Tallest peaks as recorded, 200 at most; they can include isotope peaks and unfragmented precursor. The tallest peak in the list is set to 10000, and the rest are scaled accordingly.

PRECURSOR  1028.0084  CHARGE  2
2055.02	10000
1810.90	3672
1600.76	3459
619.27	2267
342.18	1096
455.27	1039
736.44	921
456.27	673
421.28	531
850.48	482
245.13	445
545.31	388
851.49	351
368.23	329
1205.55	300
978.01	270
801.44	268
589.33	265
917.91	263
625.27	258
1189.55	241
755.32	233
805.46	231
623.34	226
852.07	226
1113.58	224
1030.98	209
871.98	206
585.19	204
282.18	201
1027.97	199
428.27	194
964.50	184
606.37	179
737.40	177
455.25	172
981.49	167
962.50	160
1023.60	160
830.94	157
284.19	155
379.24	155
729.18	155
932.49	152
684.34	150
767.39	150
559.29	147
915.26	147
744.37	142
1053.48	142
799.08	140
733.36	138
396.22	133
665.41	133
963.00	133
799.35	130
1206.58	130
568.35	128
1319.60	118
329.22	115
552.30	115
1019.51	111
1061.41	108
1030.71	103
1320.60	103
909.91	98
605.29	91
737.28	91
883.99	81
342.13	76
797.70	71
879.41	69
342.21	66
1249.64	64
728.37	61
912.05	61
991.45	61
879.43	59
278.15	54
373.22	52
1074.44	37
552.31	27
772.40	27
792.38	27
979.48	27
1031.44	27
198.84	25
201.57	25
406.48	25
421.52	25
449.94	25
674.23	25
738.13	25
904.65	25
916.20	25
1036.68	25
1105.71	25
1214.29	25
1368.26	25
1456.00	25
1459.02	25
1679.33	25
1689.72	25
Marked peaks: 278.15 = y_2 +MK, 619.27 = y_5 +PED, 879.43 = y_7 +FL, 1205.55 = y_10 +PND, 1319.60 = y_11 +N, 1600.76 = y_14 +PIA, 1810.90 = y_16 +PL, 962.50 = y_17++ +L, 245.13 = b_2 +ML, 342.18 = b_3 +P, 455.27 = b_4 +L, 552.31 = b_5 +P, 665.41 = b_6 +I, 736.44 = b_7 +A, 850.48 = b_8 +N, 792.38 = y_14-NH3++, 1019.51 = p-NH3++, 2055.02 = p, 282.18 = int PIA, 342.13 = int PED, 396.22 = int PIAN, 421.28 = int LPLP, 684.34 = int PNDFLP, 456.27 = b_4 13C, 851.49 = b_8 13C, 963.00 = y_17++ 13C, 1320.60 = y_11 13C
Sequence: MLPLPIANPNDFLPEDMK
Confidence in the match: 90%
Modifications: none
Precursor mass error: -9.4 ppm
Share of listed intensity explained: 74%
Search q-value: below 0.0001
Protein's organism: Saccharomyces cerevisiae

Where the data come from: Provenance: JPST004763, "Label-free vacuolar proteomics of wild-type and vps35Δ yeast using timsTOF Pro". The sample material stems from Saccharomyces cerevisiae. Recorded for this sample: strain: BY4741; material: isolated vacuoles; genotype: vps35 deletion; time: stationary phase. Enzyme: trypsin. Data acquired on timsTOF Pro.